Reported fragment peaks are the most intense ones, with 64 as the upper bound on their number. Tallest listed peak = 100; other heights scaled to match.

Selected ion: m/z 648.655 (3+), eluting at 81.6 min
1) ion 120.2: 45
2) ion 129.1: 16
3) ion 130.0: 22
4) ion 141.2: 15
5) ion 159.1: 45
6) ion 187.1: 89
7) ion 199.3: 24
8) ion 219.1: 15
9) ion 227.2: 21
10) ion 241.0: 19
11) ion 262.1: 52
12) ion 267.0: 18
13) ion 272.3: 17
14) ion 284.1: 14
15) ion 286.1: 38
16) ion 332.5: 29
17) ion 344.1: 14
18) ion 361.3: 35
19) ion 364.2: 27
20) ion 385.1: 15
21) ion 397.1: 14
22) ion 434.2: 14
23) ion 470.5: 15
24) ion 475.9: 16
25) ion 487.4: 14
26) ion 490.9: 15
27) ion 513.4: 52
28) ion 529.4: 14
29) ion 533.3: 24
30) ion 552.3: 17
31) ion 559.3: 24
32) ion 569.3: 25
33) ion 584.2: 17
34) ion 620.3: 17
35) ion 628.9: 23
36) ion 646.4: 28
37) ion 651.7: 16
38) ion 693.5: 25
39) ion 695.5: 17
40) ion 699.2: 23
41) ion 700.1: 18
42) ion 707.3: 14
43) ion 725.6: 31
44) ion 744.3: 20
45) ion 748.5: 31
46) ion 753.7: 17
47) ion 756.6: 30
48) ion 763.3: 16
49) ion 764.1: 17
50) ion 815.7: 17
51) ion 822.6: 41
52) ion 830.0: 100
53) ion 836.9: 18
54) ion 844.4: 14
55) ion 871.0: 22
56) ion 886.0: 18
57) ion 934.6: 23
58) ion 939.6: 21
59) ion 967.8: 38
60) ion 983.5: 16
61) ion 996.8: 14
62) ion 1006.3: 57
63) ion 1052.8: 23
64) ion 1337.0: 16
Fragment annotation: 120.2 = F immonium, 129.1 = y1-H2O, 159.1 = a2, 187.1 = b2, 262.1 = y2, 286.1 = b3, 361.3 = y7++, 513.4 = y5, 529.4 = b5-H2O, 646.4 = b6, 699.2 = y13++, 756.6 = y14++, 822.6 = y8, 830.0 = y15++, 1006.3 = y10
Proposed sequence: DAVFNVYEALTAHPPGDK
Estimated probability: 99%
Alternative assignments: nothing close
Modifications: none | Calculated monoisotopic mass: 1942.9425 Da | Bonds covered: 10 of 17 | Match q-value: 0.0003 | Observed mass: 1942.943 Da | Stretches of unproven order: D1-A2, Y7-E8, A9-L10, A12-H13, P14-G16, D17-K18

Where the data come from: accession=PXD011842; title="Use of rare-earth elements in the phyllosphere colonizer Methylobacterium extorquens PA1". Organism(s): Methylorubrum extorquens PA1. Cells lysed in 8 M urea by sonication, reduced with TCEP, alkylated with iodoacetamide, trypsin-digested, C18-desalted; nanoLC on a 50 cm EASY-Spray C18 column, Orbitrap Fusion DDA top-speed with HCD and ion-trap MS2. Conditions of this sample: strain: PA1; material: bacterial cells. Proteolysis was carried out with trypsin. Fragment spectra were generated by HCD and measured on Orbitrap Fusion. The fragment scans are low resolution (about ±0.5 m/z).